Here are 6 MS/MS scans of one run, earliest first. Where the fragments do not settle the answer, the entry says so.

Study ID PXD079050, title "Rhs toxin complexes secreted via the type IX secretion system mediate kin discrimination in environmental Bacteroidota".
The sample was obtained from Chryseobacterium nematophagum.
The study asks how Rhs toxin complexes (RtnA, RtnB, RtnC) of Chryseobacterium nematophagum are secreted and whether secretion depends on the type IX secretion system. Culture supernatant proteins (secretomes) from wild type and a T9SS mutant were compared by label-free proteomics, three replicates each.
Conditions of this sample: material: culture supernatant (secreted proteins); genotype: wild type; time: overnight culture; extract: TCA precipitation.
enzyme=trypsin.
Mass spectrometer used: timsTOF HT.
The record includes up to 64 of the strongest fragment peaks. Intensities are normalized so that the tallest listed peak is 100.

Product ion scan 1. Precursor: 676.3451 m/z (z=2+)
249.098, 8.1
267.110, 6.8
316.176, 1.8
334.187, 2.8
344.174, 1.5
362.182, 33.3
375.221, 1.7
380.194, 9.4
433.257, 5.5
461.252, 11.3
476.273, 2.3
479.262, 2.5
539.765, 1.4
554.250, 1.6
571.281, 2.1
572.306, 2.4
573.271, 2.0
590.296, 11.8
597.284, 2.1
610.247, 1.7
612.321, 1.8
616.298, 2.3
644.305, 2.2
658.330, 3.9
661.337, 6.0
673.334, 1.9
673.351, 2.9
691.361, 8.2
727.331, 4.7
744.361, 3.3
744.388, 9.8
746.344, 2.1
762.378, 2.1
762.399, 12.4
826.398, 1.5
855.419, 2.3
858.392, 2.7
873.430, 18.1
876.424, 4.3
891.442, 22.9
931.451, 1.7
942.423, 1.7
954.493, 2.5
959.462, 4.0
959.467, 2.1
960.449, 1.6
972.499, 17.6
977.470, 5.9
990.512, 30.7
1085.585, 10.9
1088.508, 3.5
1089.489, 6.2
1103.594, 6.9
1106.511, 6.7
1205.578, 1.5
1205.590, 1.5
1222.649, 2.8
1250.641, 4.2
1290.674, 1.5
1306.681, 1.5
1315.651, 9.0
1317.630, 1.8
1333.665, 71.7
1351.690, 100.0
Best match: EHLVE(-h2o)ATNTEVK
Estimated probability: 90%
Also possible: nothing close
Mods: dehydration on E5; Monoisotopic mass: 1350.6779 Da
Peak assignments:
249.098, 8.1 = b2-H2O
267.110, 6.8 = b2
316.176, 1.8 = n/a
334.187, 2.8 = n/a
344.174, 1.5 = n/a
362.182, 33.3 = b3-H2O
375.221, 1.7 = y3
380.194, 9.4 = b3
433.257, 5.5 = n/a
461.252, 11.3 = b4-H2O
476.273, 2.3 = y4
479.262, 2.5 = b4
539.765, 1.4 = n/a
554.250, 1.6 = n/a
571.281, 2.1 = n/a
572.306, 2.4 = y5-H2O
573.271, 2.0 = n/a
590.296, 11.8 = b5
597.284, 2.1 = n/a
610.247, 1.7 = n/a
612.321, 1.8 = n/a
616.298, 2.3 = n/a
644.305, 2.2 = n/a
658.330, 3.9 = n/a
661.337, 6.0 = b6
673.334, 1.9 = n/a
673.351, 2.9 = y6-H2O
691.361, 8.2 = y6
727.331, 4.7 = n/a
744.361, 3.3 = b7-H2O
744.388, 9.8 = y7-H2O
746.344, 2.1 = n/a
762.378, 2.1 = b7
762.399, 12.4 = y7
826.398, 1.5 = n/a
855.419, 2.3 = y8-H2O
858.392, 2.7 = n/a
873.430, 18.1 = y8
876.424, 4.3 = b8
891.442, 22.9 = n/a
931.451, 1.7 = n/a
942.423, 1.7 = n/a
954.493, 2.5 = y9-H2O
959.462, 4.0 = b9-H2O
959.467, 2.1 = n/a
960.449, 1.6 = b9-NH3
972.499, 17.6 = y9
977.470, 5.9 = b9
990.512, 30.7 = n/a
1085.585, 10.9 = y10
1088.508, 3.5 = b10-H2O
1089.489, 6.2 = b10-NH3
1103.594, 6.9 = n/a
1106.511, 6.7 = b10
1205.578, 1.5 = b11
1205.590, 1.5 = n/a
1222.649, 2.8 = y11
1250.641, 4.2 = n/a
1290.674, 1.5 = n/a
1306.681, 1.5 = n/a
1315.651, 9.0 = n/a
1317.630, 1.8 = n/a
1333.665, 71.7 = n/a
1351.690, 100.0 = parent

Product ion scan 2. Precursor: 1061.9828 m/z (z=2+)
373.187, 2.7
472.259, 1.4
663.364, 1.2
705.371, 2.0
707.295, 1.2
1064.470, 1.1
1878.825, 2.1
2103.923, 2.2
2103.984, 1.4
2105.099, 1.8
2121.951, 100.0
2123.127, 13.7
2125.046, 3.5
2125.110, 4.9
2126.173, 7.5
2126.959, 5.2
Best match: MIQVFDGEKGYFDQ(deam)MGQK isolated at M+1
Estimated probability: 25%
Also possible: MIQVFDGEKGYFDQMGQ(deam)K isolated at M+1 (confidence 20%); MIQVFDGEKGYFDQ(deam)MGQ(deam)K (confidence 5%); another sequence or form (confidence 50%)
Deamidation and a 13C precursor both add about 1 Da.
Peak assignments for the leading candidate:
373.187, 2.7 = b3
472.259, 1.4 = b4
663.364, 1.2 = n/a
705.371, 2.0 = n/a
707.295, 1.2 = y6
1064.470, 1.1 = n/a
1878.825, 2.1 = n/a
2103.923, 2.2 = n/a
2103.984, 1.4 = n/a
2105.099, 1.8 = n/a
2121.951, 100.0 = parent
2123.127, 13.7 = n/a
2125.046, 3.5 = n/a
2125.110, 4.9 = n/a
2126.173, 7.5 = n/a
2126.959, 5.2 = n/a

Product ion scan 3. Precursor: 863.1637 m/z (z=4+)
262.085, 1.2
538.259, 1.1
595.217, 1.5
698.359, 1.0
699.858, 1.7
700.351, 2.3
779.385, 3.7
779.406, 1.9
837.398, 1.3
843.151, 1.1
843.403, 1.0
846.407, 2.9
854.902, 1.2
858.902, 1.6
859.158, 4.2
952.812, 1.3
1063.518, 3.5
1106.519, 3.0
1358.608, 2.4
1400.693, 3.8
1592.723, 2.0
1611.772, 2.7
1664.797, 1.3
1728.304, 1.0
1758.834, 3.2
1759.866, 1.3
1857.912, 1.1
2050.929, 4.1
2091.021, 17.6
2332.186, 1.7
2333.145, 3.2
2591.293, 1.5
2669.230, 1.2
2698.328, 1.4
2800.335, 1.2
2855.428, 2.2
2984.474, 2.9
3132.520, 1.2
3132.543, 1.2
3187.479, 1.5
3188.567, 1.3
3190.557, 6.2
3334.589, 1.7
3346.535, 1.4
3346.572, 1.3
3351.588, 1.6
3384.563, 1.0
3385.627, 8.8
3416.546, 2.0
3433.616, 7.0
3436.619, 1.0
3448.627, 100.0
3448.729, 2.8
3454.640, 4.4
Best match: NM(ox)GFEGVHLDIEPHVFPDYKDN(deam)VELYAQR
Estimated probability: 40%
Also possible: NM(ox)GFEGVHLDIEPHVFPDYKDNVELYAQ(deam)R (confidence 30%); NM(ox)GFEGVHLDIEPHVFPDYKDNVELYAQR isolated at M+1 (confidence 10%); another sequence or form (confidence 20%)
Peak assignments for the leading candidate:
262.085, 1.2 = b2
538.259, 1.1 = n/a
595.217, 1.5 = b5
698.359, 1.0 = n/a
699.858, 1.7 = n/a
700.351, 2.3 = y11++
779.385, 3.7 = n/a
779.406, 1.9 = y6
837.398, 1.3 = b15-H2O++
843.151, 1.1 = n/a
843.403, 1.0 = n/a
846.407, 2.9 = b15++
854.902, 1.2 = n/a
858.902, 1.6 = parent-NH3++++
859.158, 4.2 = parent-NH3++++ 13C
952.812, 1.3 = n/a
1063.518, 3.5 = y27+++
1106.519, 3.0 = n/a
1358.608, 2.4 = b12
1400.693, 3.8 = n/a
1592.723, 2.0 = b14
1611.772, 2.7 = y13
1664.797, 1.3 = n/a
1728.304, 1.0 = n/a
1758.834, 3.2 = y14
1759.866, 1.3 = n/a
1857.912, 1.1 = y15
2050.929, 4.1 = b18
2091.021, 17.6 = n/a
2332.186, 1.7 = n/a
2333.145, 3.2 = n/a
2591.293, 1.5 = n/a
2669.230, 1.2 = n/a
2698.328, 1.4 = n/a
2800.335, 1.2 = n/a
2855.428, 2.2 = y24
2984.474, 2.9 = y25
3132.520, 1.2 = n/a
3132.543, 1.2 = n/a
3187.479, 1.5 = n/a
3188.567, 1.3 = y27
3190.557, 6.2 = n/a
3334.589, 1.7 = n/a
3346.535, 1.4 = n/a
3346.572, 1.3 = n/a
3351.588, 1.6 = n/a
3384.563, 1.0 = n/a
3385.627, 8.8 = n/a
3416.546, 2.0 = n/a
3433.616, 7.0 = n/a
3436.619, 1.0 = n/a
3448.627, 100.0 = n/a
3448.729, 2.8 = n/a
3454.640, 4.4 = n/a

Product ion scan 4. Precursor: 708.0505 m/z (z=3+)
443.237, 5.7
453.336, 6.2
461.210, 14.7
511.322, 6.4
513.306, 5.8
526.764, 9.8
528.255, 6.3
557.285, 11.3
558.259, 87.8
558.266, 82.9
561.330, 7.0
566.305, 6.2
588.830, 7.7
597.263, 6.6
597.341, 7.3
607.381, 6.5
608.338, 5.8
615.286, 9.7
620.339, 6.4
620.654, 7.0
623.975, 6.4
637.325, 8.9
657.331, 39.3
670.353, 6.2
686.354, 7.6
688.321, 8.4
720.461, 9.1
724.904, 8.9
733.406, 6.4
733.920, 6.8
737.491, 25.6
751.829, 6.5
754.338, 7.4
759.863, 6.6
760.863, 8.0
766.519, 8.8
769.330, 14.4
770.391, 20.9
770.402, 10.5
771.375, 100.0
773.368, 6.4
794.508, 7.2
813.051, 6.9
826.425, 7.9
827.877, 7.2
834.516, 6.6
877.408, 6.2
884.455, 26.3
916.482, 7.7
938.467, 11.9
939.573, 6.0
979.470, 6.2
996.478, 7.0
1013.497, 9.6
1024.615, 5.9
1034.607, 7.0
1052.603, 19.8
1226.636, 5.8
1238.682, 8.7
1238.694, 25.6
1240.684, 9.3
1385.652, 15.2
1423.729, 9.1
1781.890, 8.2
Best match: IIILGNLGGSNWINVPNN(deam)GR
Estimated probability: 70%
Also possible: IIILGNLGGSNWINVPN(deam)NGR (confidence 15%); another sequence or form (confidence 15%)
The site of the modification is ambiguous.
Peak assignments for the leading candidate:
443.237, 5.7 = n/a
453.336, 6.2 = b4
461.210, 14.7 = y4
511.322, 6.4 = n/a
513.306, 5.8 = n/a
526.764, 9.8 = n/a
528.255, 6.3 = int NWIN
557.285, 11.3 = n/a
558.259, 87.8 = n/a
558.266, 82.9 = y5
561.330, 7.0 = n/a
566.305, 6.2 = n/a
588.830, 7.7 = n/a
597.263, 6.6 = n/a
597.341, 7.3 = n/a
607.381, 6.5 = b6-NH3
608.338, 5.8 = n/a
615.286, 9.7 = n/a
620.339, 6.4 = n/a
620.654, 7.0 = n/a
623.975, 6.4 = n/a
637.325, 8.9 = n/a
657.331, 39.3 = y6
670.353, 6.2 = y19+++
686.354, 7.6 = n/a
688.321, 8.4 = n/a
720.461, 9.1 = b7-NH3
724.904, 8.9 = n/a
733.406, 6.4 = n/a
733.920, 6.8 = n/a
737.491, 25.6 = b7
751.829, 6.5 = n/a
754.338, 7.4 = y7-NH3
759.863, 6.6 = n/a
760.863, 8.0 = n/a
766.519, 8.8 = a8
769.330, 14.4 = n/a
770.391, 20.9 = n/a
770.402, 10.5 = n/a
771.375, 100.0 = y7
773.368, 6.4 = n/a
794.508, 7.2 = b8
813.051, 6.9 = n/a
826.425, 7.9 = n/a
827.877, 7.2 = n/a
834.516, 6.6 = b9-NH3
877.408, 6.2 = n/a
884.455, 26.3 = y8
916.482, 7.7 = n/a
938.467, 11.9 = n/a
939.573, 6.0 = n/a
979.470, 6.2 = n/a
996.478, 7.0 = n/a
1013.497, 9.6 = n/a
1024.615, 5.9 = a11
1034.607, 7.0 = b11-H2O
1052.603, 19.8 = b11
1226.636, 5.8 = n/a
1238.682, 8.7 = n/a
1238.694, 25.6 = b12
1240.684, 9.3 = n/a
1385.652, 15.2 = y13
1423.729, 9.1 = n/a
1781.890, 8.2 = n/a

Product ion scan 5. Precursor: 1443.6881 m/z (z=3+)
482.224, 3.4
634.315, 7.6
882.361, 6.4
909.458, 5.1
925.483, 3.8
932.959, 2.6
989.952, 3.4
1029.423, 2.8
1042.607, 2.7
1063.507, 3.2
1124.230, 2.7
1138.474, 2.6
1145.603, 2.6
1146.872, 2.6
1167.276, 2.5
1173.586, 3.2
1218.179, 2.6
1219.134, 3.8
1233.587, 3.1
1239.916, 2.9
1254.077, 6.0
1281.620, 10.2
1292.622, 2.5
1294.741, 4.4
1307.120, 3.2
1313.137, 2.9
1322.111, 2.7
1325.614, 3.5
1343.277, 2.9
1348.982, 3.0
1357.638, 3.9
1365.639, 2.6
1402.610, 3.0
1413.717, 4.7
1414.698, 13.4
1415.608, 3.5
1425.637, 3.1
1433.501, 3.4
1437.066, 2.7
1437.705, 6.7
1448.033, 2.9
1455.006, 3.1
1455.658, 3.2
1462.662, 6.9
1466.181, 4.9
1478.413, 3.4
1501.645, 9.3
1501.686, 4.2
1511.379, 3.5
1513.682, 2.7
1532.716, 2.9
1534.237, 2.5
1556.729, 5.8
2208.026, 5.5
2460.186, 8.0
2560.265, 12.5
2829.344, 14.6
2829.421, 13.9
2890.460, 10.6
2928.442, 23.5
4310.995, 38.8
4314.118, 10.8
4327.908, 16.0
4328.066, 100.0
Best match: M(ox)DFSNASLGYLNATPAVTGPVDLN(deam)FTNTNYTIFQGTNNTK
Estimated probability: 30%
Also possible: M(ox)DFSNASLGYLNATPAVTGPVDLNFTNTNYTIFQ(deam)GTNNTK (confidence 5%); another sequence or form (confidence 65%)
The site of the modification is ambiguous.
Peak assignments for the leading candidate:
482.224, 3.4 = n/a
634.315, 7.6 = y6
882.361, 6.4 = b8
909.458, 5.1 = y8
925.483, 3.8 = n/a
932.959, 2.6 = n/a
989.952, 3.4 = y17++
1029.423, 2.8 = n/a
1042.607, 2.7 = n/a
1063.507, 3.2 = n/a
1124.230, 2.7 = n/a
1138.474, 2.6 = n/a
1145.603, 2.6 = n/a
1146.872, 2.6 = n/a
1167.276, 2.5 = n/a
1173.586, 3.2 = n/a
1218.179, 2.6 = n/a
1219.134, 3.8 = n/a
1233.587, 3.1 = n/a
1239.916, 2.9 = n/a
1254.077, 6.0 = n/a
1281.620, 10.2 = n/a
1292.622, 2.5 = n/a
1294.741, 4.4 = n/a
1307.120, 3.2 = n/a
1313.137, 2.9 = n/a
1322.111, 2.7 = y24-NH3++
1325.614, 3.5 = n/a
1343.277, 2.9 = n/a
1348.982, 3.0 = n/a
1357.638, 3.9 = y25-NH3++
1365.639, 2.6 = n/a
1402.610, 3.0 = n/a
1413.717, 4.7 = n/a
1414.698, 13.4 = y26++
1415.608, 3.5 = n/a
1425.637, 3.1 = n/a
1433.501, 3.4 = n/a
1437.066, 2.7 = n/a
1437.705, 6.7 = parent-H2O+++
1448.033, 2.9 = n/a
1455.006, 3.1 = n/a
1455.658, 3.2 = n/a
1462.662, 6.9 = n/a
1466.181, 4.9 = n/a
1478.413, 3.4 = n/a
1501.645, 9.3 = b14
1501.686, 4.2 = n/a
1511.379, 3.5 = n/a
1513.682, 2.7 = n/a
1532.716, 2.9 = n/a
1534.237, 2.5 = n/a
1556.729, 5.8 = n/a
2208.026, 5.5 = n/a
2460.186, 8.0 = y22
2560.265, 12.5 = n/a
2829.344, 14.6 = n/a
2829.421, 13.9 = n/a
2890.460, 10.6 = n/a
2928.442, 23.5 = n/a
4310.995, 38.8 = n/a
4314.118, 10.8 = n/a
4327.908, 16.0 = n/a
4328.066, 100.0 = n/a

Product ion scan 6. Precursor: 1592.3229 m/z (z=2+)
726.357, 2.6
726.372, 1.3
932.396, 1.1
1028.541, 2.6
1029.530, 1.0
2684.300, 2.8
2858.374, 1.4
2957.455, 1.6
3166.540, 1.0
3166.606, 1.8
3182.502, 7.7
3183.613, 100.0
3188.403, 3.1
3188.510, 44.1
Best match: ILVSSPNTN(deam)TPITGTFNVPADAFVSLTDYK
Estimated probability: 30%
Also possible: ILVSSPN(deam)TNTPITGTFNVPADAFVSLTDYK (confidence 25%); another sequence or form (confidence 45%)
The site of the modification is ambiguous.
Peak assignments for the leading candidate:
726.357, 2.6 = n/a
726.372, 1.3 = y6
932.396, 1.1 = n/a
1028.541, 2.6 = b10
1029.530, 1.0 = n/a
2684.300, 2.8 = y25
2858.374, 1.4 = y27
2957.455, 1.6 = y28
3166.540, 1.0 = n/a
3166.606, 1.8 = n/a
3182.502, 7.7 = n/a
3183.613, 100.0 = parent
3188.403, 3.1 = n/a
3188.510, 44.1 = n/a